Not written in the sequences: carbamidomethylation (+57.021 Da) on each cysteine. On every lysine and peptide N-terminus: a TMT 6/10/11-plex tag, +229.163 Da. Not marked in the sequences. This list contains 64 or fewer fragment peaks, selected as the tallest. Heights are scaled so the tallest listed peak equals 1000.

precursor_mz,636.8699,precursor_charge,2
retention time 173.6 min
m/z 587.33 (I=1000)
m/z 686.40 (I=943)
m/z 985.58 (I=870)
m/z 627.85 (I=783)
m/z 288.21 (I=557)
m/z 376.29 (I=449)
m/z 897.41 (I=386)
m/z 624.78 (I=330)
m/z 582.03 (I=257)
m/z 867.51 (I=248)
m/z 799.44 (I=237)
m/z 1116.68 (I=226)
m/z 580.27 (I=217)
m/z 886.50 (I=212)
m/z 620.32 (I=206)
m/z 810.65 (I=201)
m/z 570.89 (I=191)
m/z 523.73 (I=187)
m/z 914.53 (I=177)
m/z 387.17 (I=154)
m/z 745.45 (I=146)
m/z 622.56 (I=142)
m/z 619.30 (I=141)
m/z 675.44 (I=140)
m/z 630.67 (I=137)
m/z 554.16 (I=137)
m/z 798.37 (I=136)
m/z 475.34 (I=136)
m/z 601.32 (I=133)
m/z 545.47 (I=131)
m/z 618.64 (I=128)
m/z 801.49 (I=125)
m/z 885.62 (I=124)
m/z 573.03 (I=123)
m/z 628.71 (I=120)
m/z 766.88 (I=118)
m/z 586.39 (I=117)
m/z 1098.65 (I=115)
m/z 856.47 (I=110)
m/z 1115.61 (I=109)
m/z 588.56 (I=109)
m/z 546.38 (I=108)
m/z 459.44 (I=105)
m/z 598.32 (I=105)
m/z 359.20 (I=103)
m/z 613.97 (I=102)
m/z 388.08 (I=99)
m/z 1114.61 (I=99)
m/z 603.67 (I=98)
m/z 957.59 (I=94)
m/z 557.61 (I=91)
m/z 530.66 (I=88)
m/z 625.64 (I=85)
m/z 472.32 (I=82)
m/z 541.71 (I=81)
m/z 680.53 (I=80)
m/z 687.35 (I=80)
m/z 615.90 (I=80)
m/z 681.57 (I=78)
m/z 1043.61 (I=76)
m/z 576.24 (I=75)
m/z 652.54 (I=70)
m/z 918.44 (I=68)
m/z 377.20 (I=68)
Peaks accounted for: y5 or b3 = 587.33; y6 = 686.40; b7 = 985.58; p-H2O(2+) = 627.85; y2 = 288.21; b5 = 799.44; y8 = 914.53; y7 = 801.49; b8 = 1098.65; b6 = 856.47; b1 = 359.20; a7 = 957.59; b2 = 472.32; y6 M+1 = 687.35
Best candidate: ELDVLGELR (prob. 0.99)
Chemical formula: C53[13C]4H98N13[15N]O18; Calculated monoisotopic mass: 1271.7288 Da; Precursor error: -2.8 ppm; Share of listed intensity explained: 42%; Bonds covered: 7 of 8; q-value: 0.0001; Species: Rattus norvegicus; Order not shown by the fragments: V4-L5

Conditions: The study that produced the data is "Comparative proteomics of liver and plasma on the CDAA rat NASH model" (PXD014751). Sample from Rattus norvegicus. Sample details: strain: Han Wistar (RjHan:WI); time: 12 weeks on diet; diet: CDAA and CSAA animals mixed in one TMT plex. Protein digestion was performed with trypsin. Instrument = Orbitrap Fusion Lumos; fragmentation = CID. Expect fragment mass errors of up to 0.5 m/z.